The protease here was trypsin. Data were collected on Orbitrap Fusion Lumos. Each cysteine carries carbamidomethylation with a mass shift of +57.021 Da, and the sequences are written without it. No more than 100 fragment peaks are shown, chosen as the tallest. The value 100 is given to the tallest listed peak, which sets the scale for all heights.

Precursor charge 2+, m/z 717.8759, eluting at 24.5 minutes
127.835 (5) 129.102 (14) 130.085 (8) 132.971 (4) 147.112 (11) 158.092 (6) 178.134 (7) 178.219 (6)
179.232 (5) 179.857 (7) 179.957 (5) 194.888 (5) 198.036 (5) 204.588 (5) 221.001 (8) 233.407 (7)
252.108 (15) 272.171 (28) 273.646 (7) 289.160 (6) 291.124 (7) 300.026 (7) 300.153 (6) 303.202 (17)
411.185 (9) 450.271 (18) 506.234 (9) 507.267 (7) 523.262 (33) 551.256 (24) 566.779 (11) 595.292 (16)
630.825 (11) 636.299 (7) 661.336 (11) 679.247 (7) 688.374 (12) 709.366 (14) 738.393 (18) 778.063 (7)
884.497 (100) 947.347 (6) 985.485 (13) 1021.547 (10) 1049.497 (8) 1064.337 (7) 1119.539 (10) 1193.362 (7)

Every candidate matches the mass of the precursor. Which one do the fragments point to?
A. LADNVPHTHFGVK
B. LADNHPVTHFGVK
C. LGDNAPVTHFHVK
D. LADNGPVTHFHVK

B, which is LADNHPVTHFGVK. Ion types: b and y; matched: 10 for A, 12 for B, 3 for C and 5 for D.

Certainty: very high, 99%
What each peak is: y8+ = 884.497, a5+ = 523.262, b5+ = 551.256, y4+ = 450.271, y3+ = 303.202, b11++ = 595.292, int NH = 252.108, p-NH3++ = 709.366, y1-H2O+ = 129.102, b9+ = 985.485, y6+ = 688.374, y1+ = 147.112, y12++ = 661.336, b10++ = 566.779, y9+ = 1021.547, y1-NH3+ = 130.085, b3+ = 300.153